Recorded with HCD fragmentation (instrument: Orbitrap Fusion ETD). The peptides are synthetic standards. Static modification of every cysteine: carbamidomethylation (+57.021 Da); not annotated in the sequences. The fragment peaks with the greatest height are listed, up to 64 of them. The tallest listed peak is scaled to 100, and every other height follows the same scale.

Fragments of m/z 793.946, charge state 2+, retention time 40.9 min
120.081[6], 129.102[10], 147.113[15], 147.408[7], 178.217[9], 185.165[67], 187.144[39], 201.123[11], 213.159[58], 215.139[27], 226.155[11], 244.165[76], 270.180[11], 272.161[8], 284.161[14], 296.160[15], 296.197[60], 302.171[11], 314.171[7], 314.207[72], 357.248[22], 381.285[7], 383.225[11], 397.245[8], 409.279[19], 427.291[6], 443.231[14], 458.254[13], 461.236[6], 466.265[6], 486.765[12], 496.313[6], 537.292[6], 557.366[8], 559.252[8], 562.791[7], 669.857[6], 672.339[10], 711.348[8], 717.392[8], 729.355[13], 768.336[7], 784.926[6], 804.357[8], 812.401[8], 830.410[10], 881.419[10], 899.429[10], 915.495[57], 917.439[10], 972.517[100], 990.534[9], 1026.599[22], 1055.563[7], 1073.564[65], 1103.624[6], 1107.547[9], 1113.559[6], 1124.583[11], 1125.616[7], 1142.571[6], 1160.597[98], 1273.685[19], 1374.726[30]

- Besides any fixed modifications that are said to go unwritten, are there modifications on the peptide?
  No, there is none to report.

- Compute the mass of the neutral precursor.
  That works out to 1585.877 Da: (m/z − 1.00728) × 2.

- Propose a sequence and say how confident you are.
  LVTLSTGPTCSILPK, probability 99%

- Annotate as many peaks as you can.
  y1-H2O (129.102); y1 (147.113); a2 (185.165); TL-CO internal (187.144); VT internal (201.123); b2 (213.159); TL internal (215.139); y2-H2O (226.155); y2 (244.165); TLS-H2O internal (284.161); b3-H2O (296.197); TLS internal (302.171); b3 (314.207); y3 (357.248); b4-H2O (409.279); b4 (427.291); y8++ (458.254); y9++ (486.765); b5-H2O (496.313); y5 (557.366); PTCSI internal (559.252); PTCSIL internal (672.339); y6 (717.392); y8 (915.495); y9 (972.517); y10-H2O (1055.563); y10 (1073.564); y11 (1160.597); y12 (1273.685); y13 (1374.726)

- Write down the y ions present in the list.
  y1, y2, y3, y5, y6, y8, y9, y10, y11, y12 and y13.

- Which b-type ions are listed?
  b2, b3 and b4.

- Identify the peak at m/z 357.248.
  That peak, m/z 357.248, is y3: the last 3 residues (LPK), charge 1+.